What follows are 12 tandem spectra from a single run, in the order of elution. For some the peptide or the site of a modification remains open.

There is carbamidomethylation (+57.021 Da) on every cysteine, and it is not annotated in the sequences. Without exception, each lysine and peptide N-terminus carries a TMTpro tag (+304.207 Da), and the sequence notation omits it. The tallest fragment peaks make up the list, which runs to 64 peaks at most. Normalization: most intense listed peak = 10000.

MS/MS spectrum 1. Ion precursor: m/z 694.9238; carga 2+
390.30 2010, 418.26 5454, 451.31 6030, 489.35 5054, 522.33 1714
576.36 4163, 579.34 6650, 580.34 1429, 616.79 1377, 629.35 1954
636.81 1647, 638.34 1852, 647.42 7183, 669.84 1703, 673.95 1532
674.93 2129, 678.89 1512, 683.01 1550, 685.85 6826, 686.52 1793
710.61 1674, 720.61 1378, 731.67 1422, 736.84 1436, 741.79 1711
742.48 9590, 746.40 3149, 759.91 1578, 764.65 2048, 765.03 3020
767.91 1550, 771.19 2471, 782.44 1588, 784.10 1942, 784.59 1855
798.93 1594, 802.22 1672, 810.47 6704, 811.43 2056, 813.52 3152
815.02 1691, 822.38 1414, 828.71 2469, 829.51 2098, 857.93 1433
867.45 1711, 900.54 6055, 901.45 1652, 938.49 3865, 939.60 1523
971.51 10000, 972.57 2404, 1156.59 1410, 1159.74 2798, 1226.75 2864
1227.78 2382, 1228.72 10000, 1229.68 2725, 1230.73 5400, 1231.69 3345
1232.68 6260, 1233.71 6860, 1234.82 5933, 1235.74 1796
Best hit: LASAYGAK
Est. probability: 99%
Bonds covered: 7 of 7; Precursor neutral mass: 1387.833 Da
Peak assignments:
| m/z | ion |
|---|---|
| 971.51 | y7+ |
| 742.48 | y4+ |
| 647.42 | b4+ |
| 685.85 | prec-H2O++ |
| 810.47 | b5+ |
| 579.34 | y3+ |
| 900.54 | y6+ |
| 451.31 | y1+ |
| 418.26 | b1+ |
| 489.35 | b2+ |
| 576.36 | b3+ |
| 938.49 | b7+ |
| 813.52 | y5+ |
| 972.57 | y7+ M+1 |
| 811.43 | b5+ M+1 |
| 390.30 | a1+ |
| 629.35 | b4-H2O+ |
| 522.33 | y2+ |
| 867.45 | b6+ |
| 901.45 | y6+ M+1 |
| 782.44 | a5+ |
| 939.60 | b7+ M+1 |
| 580.34 | y3+ M+1 |

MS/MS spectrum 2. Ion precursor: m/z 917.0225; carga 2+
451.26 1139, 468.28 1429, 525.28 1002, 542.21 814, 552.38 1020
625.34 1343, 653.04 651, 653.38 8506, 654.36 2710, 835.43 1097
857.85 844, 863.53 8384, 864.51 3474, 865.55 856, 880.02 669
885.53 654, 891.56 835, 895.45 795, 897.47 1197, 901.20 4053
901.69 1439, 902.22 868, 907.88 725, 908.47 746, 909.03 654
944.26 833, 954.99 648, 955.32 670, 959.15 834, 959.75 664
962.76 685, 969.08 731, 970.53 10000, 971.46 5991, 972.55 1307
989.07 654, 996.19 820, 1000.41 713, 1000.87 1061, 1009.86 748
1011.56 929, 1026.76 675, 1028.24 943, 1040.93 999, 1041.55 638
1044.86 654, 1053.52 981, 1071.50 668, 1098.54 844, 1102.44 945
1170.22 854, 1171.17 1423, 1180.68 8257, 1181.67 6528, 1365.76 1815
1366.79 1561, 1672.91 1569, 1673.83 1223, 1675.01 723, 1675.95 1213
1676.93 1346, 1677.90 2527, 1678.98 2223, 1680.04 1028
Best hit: YGQPLPGYTTK
Est. probability: 99%
Bonds covered: 6 of 10; Precursor neutral mass: 1832.030 Da
Peak assignments:
| m/z | ion |
|---|---|
| 970.53 | y6+ |
| 653.38 | y3+ or b3+ |
| 863.53 | b5+ |
| 1180.68 | y8+ |
| 1181.67 | y8+ M+1 |
| 971.46 | y6+ M+1 |
| 864.51 | b5+ M+1 |
| 1365.76 | y10+ |
| 1366.79 | y10+ M+1 |
| 468.28 | b1+ |
| 625.34 | a3+ |
| 451.26 | y1+ |
| 552.38 | y2+ |
| 525.28 | b2+ |
| 907.88 | prec-H2O++ |
| 1000.41 | b7-NH3+ |

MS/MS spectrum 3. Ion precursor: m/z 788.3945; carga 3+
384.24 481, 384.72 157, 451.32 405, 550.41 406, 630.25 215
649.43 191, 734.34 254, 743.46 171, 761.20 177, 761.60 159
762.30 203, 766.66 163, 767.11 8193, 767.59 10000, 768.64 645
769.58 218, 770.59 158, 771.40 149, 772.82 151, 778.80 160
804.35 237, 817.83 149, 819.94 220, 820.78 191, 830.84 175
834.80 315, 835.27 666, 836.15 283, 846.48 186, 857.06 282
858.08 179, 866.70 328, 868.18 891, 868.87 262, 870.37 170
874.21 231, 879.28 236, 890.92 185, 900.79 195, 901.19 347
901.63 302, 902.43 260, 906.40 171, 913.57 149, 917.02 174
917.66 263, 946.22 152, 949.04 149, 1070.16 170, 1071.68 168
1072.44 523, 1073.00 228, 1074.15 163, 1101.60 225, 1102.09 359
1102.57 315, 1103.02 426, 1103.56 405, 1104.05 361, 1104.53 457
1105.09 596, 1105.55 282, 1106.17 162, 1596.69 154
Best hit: YFLTM[+15.9949]EMGSTDCRK
Est. probability: 70%
Lower-ranked matches: YFLTMEM[+15.9949]GSTDCRK - 5%; anything else - 25%
Precursor neutral mass: 2362.162 Da
Peak assignments for the first candidate:
| m/z | ion |
|---|---|
| 767.59 | y3+ |
| 768.64 | y3+ M+1 |
| 384.24 | y3++ |
| 451.32 | y1+ |
| 1596.69 | b11+ |

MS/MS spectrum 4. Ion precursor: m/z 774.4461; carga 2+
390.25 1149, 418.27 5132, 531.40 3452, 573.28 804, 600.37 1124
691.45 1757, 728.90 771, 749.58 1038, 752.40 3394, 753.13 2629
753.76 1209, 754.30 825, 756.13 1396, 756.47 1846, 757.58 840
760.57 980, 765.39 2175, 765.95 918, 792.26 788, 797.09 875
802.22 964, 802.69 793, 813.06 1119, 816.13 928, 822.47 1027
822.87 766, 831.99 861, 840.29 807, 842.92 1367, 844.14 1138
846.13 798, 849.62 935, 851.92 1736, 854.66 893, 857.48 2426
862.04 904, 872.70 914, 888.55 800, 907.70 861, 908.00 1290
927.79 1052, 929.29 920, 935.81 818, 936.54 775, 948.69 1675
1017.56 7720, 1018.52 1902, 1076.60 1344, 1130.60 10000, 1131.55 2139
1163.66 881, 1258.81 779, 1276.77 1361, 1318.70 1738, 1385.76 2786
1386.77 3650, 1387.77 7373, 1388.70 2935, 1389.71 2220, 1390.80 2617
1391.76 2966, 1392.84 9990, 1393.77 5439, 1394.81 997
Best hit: LICTGVQSLPR
Est. probability: 99%
Bonds covered: 9 of 10; Precursor neutral mass: 1546.878 Da
Peak assignments:
| m/z | ion |
|---|---|
| 1130.60 | y10+ |
| 1017.56 | y9+ |
| 418.27 | b1+ |
| 531.40 | b2+ |
| 857.48 | y8+ |
| 765.39 | prec-H2O++ |
| 1131.55 | y10+ M+1 |
| 1018.52 | y9+ M+1 |
| 756.47 | y7+ |
| 691.45 | b3+ |
| 948.69 | b6+ |
| 1276.77 | b9+ |
| 1076.60 | b7+ |
| 390.25 | a1+ |
| 600.37 | y5+ |
| 849.62 | b5+ |
| 1163.66 | b8+ |
| 757.58 | y7+ M+1 |
| 1258.81 | b9-H2O+ |

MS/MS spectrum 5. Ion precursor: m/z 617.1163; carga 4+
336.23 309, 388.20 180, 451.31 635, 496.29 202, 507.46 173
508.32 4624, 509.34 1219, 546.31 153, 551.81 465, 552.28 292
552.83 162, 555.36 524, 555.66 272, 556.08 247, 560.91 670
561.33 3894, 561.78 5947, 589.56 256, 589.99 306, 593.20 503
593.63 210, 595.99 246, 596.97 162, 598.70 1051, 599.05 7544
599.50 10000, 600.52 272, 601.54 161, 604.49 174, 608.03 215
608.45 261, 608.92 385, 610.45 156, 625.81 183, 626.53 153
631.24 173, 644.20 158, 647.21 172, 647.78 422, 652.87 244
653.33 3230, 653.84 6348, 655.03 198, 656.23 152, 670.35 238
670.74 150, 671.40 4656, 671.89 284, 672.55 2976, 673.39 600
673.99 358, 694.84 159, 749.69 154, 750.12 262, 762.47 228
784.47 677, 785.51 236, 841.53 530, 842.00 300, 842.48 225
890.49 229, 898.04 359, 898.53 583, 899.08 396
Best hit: GSISIQTEEKIYGK
Est. probability: 99%
Bonds covered: 6 of 13; Precursor neutral mass: 2464.436 Da
Peak assignments:
| m/z | ion |
|---|---|
| 671.40 | y3+ |
| 508.32 | y2+ |
| 653.33 | y3-H2O+ |
| 509.34 | y2+ M+1 |
| 784.47 | y4+ |
| 451.31 | y1+ |
| 841.53 | b10++ |
| 898.04 | b11++ |
| 785.51 | y4+ M+1 |
| 890.49 | b6+ |
| 762.47 | b5+ |

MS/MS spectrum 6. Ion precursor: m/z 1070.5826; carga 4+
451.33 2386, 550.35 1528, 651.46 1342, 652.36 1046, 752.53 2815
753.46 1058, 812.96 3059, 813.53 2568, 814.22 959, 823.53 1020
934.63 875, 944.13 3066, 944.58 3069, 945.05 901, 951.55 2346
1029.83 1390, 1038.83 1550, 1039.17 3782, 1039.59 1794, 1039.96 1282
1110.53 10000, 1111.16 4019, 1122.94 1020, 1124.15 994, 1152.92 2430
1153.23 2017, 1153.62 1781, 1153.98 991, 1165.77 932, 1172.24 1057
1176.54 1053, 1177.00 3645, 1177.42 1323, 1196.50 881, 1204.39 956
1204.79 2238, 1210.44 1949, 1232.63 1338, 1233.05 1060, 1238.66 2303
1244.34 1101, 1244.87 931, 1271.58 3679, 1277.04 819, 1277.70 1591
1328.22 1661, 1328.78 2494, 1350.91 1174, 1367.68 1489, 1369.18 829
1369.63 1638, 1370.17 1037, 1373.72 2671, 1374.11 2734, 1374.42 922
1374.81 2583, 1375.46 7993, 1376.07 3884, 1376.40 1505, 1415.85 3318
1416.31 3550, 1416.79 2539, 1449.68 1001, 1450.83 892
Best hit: GKWERPFDVEATKEEDFHVDQATTVK
Est. probability: 90%
Bonds covered: 9 of 25; Precursor neutral mass: 4278.301 Da
Peak assignments:
| m/z | ion |
|---|---|
| 1110.53 | b20+++ |
| 1039.17 | b18+++ |
| 1177.00 | b22+++ |
| 1415.85 | b16++ |
| 944.58 | b16+++ |
| 812.96 | b8++ |
| 752.53 | y4+ |
| 451.33 | y1+ |
| 951.55 | y6+ |
| 1153.23 | b21+++ |
| 1328.22 | y18++ |
| 550.35 | y2+ |
| 651.46 | y3+ |
| 753.46 | y4+ M+1 |
| 823.53 | y5+ |
| 1449.68 | y10+ |
| 1165.77 | y8+ |
| 1450.83 | y10+ M+1 |
| 934.63 | y6-NH3+ |

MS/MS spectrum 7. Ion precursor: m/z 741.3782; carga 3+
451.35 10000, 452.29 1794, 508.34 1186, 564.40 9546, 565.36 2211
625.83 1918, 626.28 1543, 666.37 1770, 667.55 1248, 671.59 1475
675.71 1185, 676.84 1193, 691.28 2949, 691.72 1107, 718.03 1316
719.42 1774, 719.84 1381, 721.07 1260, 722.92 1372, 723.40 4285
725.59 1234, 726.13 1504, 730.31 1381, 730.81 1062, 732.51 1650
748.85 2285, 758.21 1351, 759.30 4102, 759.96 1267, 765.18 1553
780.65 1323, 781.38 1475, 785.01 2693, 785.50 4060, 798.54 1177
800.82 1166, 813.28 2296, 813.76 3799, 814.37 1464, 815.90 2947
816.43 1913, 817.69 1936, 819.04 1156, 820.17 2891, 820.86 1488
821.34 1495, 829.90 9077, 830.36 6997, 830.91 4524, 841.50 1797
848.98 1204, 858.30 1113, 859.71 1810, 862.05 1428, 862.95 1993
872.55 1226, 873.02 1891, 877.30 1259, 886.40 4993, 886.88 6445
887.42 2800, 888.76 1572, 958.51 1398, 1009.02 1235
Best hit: NSWGEEWGMGGYIK
Est. probability: 60%
Lower-ranked matches: anything else - 40%
Precursor neutral mass: 2221.113 Da
Peak assignments:
| m/z | ion |
|---|---|
| 451.35 | y1+ |
| 564.40 | y2+ |
| 829.90 | b12++ |
| 886.88 | b13++ |
| 691.28 | b9++ |
| 565.36 | y2+ M+1 |
| 625.83 | b8++ |
| 841.50 | y5+ |
| 452.29 | y1+ M+1 |
| 719.84 | b10++ |

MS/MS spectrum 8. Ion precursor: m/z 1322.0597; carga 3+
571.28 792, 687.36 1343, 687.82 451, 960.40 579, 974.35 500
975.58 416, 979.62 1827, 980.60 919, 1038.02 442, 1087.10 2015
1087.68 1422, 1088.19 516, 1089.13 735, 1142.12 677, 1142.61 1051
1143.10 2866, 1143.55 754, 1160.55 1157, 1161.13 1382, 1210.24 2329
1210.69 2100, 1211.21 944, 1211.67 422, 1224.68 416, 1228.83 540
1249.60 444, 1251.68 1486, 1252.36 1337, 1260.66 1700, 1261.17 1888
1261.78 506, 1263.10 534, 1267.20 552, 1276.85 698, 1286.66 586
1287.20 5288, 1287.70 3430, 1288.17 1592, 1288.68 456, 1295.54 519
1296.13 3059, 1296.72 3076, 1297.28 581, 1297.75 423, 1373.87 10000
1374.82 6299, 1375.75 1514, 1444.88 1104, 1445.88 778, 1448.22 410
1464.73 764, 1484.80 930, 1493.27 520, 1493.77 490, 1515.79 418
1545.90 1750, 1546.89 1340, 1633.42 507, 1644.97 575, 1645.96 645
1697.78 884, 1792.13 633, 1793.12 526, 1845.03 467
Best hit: GKATEEYQSGQGTQVFVTAPPSLPVVIGPLER
Est. probability: 90%
Bonds covered: 12 of 31; From protein: Ig-like domain-containing protein (LOC717432, A0A5F8A179); Precursor neutral mass: 3963.157 Da
Peak assignments:
| m/z | ion |
|---|---|
| 1373.87 | y13+ |
| 1374.82 | y13+ M+1 |
| 1287.20 | b19-H2O++ |
| 1296.13 | b19++ |
| 1210.24 | b17++ |
| 1087.10 | b15++ |
| 979.62 | y9+ |
| 1545.90 | y15+ |
| 1260.66 | b18++ |
| 1251.68 | b18-H2O++ |
| 687.36 | y13++ |
| 1546.89 | y15+ M+1 |
| 1160.55 | b16++ |
| 1444.88 | y14+ |
| 980.60 | y9+ M+1 |
| 1697.78 | b27++ |
| 571.28 | y5+ |
| 1445.88 | y14+ M+1 |
| 1089.13 | y21++ |
| 1276.85 | y12+ |
| 1645.96 | y16+ M+1 |
| 1792.13 | y17+ |
| 1644.97 | y16+ |
| 1793.12 | y17+ M+1 |
| 1493.27 | b23++ |
| 1845.03 | b12+ |
| 1515.79 | b8+ |
| 1224.68 | b6+ |

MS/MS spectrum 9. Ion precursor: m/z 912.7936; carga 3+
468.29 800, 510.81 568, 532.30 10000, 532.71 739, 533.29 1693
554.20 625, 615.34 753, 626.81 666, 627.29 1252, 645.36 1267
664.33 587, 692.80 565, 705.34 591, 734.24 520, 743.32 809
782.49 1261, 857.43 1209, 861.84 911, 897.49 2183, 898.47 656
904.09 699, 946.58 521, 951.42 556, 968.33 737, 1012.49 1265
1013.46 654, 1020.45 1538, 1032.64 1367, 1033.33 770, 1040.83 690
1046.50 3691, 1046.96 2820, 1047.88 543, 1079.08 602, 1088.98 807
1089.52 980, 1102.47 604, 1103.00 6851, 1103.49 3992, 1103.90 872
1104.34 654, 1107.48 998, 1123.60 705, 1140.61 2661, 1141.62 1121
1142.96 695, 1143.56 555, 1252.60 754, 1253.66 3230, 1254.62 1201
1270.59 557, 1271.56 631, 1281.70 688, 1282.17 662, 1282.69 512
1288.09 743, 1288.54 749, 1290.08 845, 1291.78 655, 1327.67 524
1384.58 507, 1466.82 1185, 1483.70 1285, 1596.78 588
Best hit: YFQNYSYGGVIQDDHIPFLR
Est. probability: 99%
Bonds covered: 17 of 19; From protein: Glutaminyl-peptide cyclotransferase (QPCT, G7N9U7); Precursor neutral mass: 2735.359 Da
Peak assignments:
| m/z | ion |
|---|---|
| 532.30 | y4+ |
| 1103.00 | b16++ |
| 1046.50 | b15++ |
| 1253.66 | y10+ |
| 1140.61 | y9+ |
| 897.49 | y7+ |
| 1020.45 | b5+ |
| 1483.70 | b10+ |
| 645.36 | y5+ |
| 1012.49 | y8+ |
| 782.49 | y6+ |
| 857.43 | b4+ |
| 1254.62 | y10+ M+1 |
| 1466.82 | y13+ |
| 1141.62 | y9+ M+1 |
| 1107.48 | b6+ |
| 1089.52 | b6-H2O+ |
| 743.32 | b3+ |
| 468.29 | b1+ |
| 1252.60 | b7-H2O+ |
| 615.34 | b2+ |
| 1123.60 | y9-NH3+ |
| 1281.70 | b19++ |
| 898.47 | y7+ M+1 |
| 1013.46 | y8+ M+1 |
| 705.34 | y12++ |
| 1596.78 | b11+ |
| 1270.59 | b7+ |
| 1327.67 | b8+ |
| 1384.58 | b9+ |

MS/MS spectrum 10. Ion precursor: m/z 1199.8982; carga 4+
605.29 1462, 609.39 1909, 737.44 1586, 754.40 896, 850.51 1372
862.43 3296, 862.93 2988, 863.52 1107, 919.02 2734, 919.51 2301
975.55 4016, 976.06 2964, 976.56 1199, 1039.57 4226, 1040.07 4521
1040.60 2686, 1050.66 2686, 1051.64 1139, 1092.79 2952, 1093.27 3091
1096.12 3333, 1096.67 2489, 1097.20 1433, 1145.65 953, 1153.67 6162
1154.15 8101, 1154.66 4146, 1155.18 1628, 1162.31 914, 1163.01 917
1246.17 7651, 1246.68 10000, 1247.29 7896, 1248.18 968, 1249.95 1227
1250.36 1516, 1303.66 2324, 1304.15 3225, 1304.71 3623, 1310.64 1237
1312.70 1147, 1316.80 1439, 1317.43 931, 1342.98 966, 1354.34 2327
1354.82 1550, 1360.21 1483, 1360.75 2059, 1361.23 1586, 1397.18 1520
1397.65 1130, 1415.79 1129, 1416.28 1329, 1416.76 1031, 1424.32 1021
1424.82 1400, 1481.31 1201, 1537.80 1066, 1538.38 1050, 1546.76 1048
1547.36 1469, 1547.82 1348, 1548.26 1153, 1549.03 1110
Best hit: NQKDDVAQTDLLQIDPNFGSKEDFDSLLQSAK
Est. probability: 90%
Bonds covered: 14 of 31; Precursor neutral mass: 4795.564 Da
Peak assignments:
| m/z | ion |
|---|---|
| 1246.17 | y17++ |
| 1153.67 | b15++ |
| 1040.07 | b13++ |
| 975.55 | b12++ |
| 1096.12 | b14++ |
| 862.43 | b10++ |
| 1304.15 | y18++ |
| 919.02 | b11++ |
| 1050.66 | y7+ |
| 1354.34 | b28+++ |
| 609.39 | y3+ |
| 737.44 | y4+ |
| 1361.23 | b19++ |
| 1360.21 | y19++ |
| 605.29 | b5++ |
| 850.51 | y5+ |
| 1312.70 | y9+ |
| 1051.64 | y7+ M+1 |
| 1537.80 | y22++ |
| 1424.32 | y20++ |
| 754.40 | b8++ |

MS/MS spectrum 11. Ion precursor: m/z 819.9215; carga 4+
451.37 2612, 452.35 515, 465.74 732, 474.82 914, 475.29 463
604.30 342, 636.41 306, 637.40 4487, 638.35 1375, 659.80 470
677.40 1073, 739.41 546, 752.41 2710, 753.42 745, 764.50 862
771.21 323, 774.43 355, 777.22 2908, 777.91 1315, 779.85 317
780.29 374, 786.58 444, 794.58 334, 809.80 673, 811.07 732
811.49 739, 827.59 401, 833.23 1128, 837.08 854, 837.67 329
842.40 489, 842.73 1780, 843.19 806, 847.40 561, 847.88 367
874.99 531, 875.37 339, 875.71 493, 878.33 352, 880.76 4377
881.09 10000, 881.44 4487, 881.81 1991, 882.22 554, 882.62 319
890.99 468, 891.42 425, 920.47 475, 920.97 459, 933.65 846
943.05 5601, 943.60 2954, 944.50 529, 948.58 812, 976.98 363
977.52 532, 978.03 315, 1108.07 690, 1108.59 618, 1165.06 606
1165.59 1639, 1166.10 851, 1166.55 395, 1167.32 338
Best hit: YDTEHLHPDLWQIFDNPVDWK
Est. probability: 90%
Bonds covered: 6 of 20; From protein: procollagen-lysine 5-dioxygenase (PLOD3, A0A5F8ANC2); Precursor neutral mass: 3275.657 Da
Peak assignments:
| m/z | ion |
|---|---|
| 881.09 | b19+++ |
| 943.05 | b20+++ |
| 637.40 | y2+ |
| 777.22 | b16+++ |
| 752.41 | y3+ |
| 451.37 | y1+ |
| 842.73 | b18+++ |
| 638.35 | y2+ M+1 |
| 474.82 | y5++ |
| 948.58 | y5+ |
| 753.42 | y3+ M+1 |
| 1165.06 | b16++ |
| 452.35 | y1+ M+1 |
| 920.47 | b12++ |
| 976.98 | b13++ |

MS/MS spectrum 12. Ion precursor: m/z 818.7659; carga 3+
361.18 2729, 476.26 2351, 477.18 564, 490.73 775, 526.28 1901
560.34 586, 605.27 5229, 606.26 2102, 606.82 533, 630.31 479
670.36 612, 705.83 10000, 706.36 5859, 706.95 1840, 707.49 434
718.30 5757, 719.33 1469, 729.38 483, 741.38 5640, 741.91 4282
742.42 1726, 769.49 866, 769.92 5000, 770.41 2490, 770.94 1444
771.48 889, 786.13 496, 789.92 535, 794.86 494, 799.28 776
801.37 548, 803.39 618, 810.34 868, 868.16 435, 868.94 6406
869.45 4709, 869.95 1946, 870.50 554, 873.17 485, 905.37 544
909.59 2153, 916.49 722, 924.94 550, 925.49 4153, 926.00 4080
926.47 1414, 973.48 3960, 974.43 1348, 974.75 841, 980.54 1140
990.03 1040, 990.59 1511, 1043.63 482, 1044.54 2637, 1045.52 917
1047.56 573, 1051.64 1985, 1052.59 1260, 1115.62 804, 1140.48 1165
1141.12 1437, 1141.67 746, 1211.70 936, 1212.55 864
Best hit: ALASYVAACQAAGVVIEDWR
Est. probability: 99%
Bonds covered: 14 of 19; From protein: VWFD domain-containing protein (F7GIC0); Precursor neutral mass: 2453.276 Da
Peak assignments:
| m/z | ion |
|---|---|
| 705.83 | b11++ |
| 868.94 | b15++ |
| 718.30 | y5+ |
| 741.38 | b12++ |
| 605.27 | y4+ |
| 769.92 | b13++ |
| 925.49 | b16++ |
| 973.48 | y8+ |
| 361.18 | y2+ |
| 1044.54 | y9+ |
| 476.26 | y3+ |
| 909.59 | b6+ |
| 606.26 | y4+ M+1 |
| 1051.64 | b8+ |
| 526.28 | b8++ |
| 719.33 | y5+ M+1 |
| 974.43 | y8+ M+1 |
| 1052.59 | b8+ M+1 |
| 1140.48 | b19++ |
| 980.54 | b7+ |
| 990.03 | b17++ |
| 1211.70 | b9+ |
| 1045.52 | y9+ M+1 |
| 810.34 | b5+ or b14-H2O++ |
| 1212.55 | b9+ M+1 |
| 1115.62 | y10+ |
| 916.49 | y7+ |
| 670.36 | b10++ |
| 560.34 | b3+ |
| 1047.56 | b18++ |
| 477.18 | y3+ M+1 |

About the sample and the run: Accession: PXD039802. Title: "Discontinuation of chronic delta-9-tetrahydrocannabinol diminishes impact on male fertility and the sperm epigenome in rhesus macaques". The biological source of the sample is Macaca mulatta. Sample conditions: run type: fraction series; material: seminal fluid; mixed conditions: pre-THC, moderate THC, heavy THC and post-discontinuation samples plus pooled reference. Protein digestion was performed with trypsin. The spectra were recorded on Orbitrap Fusion. Fragment masses are of low resolution, good to about 0.5 m/z.